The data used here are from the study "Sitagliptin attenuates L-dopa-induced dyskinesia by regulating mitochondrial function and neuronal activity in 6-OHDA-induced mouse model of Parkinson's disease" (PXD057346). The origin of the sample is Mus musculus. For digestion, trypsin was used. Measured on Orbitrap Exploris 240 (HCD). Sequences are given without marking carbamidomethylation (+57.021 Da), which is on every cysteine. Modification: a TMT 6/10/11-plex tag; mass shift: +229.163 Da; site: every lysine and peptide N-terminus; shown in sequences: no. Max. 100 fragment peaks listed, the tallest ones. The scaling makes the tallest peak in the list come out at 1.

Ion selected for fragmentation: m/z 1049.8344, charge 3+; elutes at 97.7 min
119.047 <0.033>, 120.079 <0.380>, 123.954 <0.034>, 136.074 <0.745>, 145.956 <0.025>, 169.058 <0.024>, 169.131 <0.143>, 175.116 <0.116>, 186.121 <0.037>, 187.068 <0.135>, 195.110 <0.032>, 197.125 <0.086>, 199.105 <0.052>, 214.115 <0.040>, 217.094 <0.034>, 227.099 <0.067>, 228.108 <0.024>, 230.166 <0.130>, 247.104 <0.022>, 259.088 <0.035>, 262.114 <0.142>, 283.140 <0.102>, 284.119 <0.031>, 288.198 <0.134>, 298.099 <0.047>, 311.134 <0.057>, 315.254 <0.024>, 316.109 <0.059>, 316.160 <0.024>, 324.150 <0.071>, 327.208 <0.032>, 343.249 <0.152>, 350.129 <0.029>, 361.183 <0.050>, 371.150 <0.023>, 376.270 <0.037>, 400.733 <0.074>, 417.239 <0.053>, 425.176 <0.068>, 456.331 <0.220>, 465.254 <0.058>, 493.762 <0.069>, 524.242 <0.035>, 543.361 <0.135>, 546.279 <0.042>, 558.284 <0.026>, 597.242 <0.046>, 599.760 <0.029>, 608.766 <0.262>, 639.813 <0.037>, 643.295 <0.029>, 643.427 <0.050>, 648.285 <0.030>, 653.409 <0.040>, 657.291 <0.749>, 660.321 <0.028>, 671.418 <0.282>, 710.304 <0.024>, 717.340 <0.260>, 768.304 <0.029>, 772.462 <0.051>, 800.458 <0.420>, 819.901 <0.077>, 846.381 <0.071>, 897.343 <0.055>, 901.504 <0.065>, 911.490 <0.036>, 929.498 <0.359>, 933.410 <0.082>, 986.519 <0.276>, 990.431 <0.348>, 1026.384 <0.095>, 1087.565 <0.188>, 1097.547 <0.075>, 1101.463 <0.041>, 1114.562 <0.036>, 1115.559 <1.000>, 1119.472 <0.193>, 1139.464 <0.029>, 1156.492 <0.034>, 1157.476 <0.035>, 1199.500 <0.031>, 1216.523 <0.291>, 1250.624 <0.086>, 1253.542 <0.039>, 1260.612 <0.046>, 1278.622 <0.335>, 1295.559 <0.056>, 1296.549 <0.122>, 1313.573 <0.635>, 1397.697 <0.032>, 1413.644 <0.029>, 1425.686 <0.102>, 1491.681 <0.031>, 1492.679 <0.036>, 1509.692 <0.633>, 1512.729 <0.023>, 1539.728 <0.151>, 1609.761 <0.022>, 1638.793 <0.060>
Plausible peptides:
1. LLSQEEGEYFNVPVPPEGSEGNEELR [very strong]
Cleavages seen: 24 of 25
Source protein: Protein kinase C beta type (Prkcb, P68404)
Observed mass: 3146.481 Da
Order not fixed by the main ion series: P13-V14
Peak labels:
  1115.559 b8
  657.291 y12²⁺
  136.074 imm. Y
  1313.573 y12
  1509.692 y14
  800.458 b5
  120.079 imm. F
  929.498 b6
  990.431 y9
  1278.622 b9
  1216.523 y11
  671.418 b4
  986.519 b7
  608.766 y11²⁺
  717.340 y6
  456.331 b2
  1119.472 y10
  1087.565 a8
  343.249 b1
  1539.728 b11
  169.131 internal VP-CO
  262.114 internal FN
  187.068 internal EG
  543.361 b3
  288.198 y2
  230.166 whole tag
  1296.549 y12-NH3
  175.116 y1
  1425.686 b10
  283.140 internal YF-CO
  197.125 internal VP
  1250.624 a9
  933.410 y8
  1097.547 b8-H2O
  846.381 y7
  324.150 internal PPE
  425.176 internal YFN
  227.099 internal PE
  901.504 a6
  1638.793 b12
  316.109 internal EEG
  311.134 internal YF
  1295.559 y12-H2O
  417.239 y3
  199.105 internal PE-CO
  772.462 a5
  361.183 internal FNV
  643.427 a4
  298.099 internal EEG-H2O
  1260.612 b9-H2O
  597.242 internal PPEGSE
  546.279 y4
  1101.463 y10-H2O
  214.115 internal NV
  653.409 b4-H2O
  186.121 internal NV-CO
  911.490 b6-H2O
  1492.679 y14-NH3
  259.088 internal EE
  524.242 internal YFNV
  1397.697 a10
  195.110 internal PP
  284.119 internal PEG
  1199.500 y11-NH3
  1491.681 y14-H2O
  648.285 y12-H2O²⁺
  350.129 internal GEY
  643.295 y5-NH3
  599.760 y11-H2O²⁺
  660.321 y5
  315.254 a1
  169.058 internal EG-H2O
  371.150 internal PEGS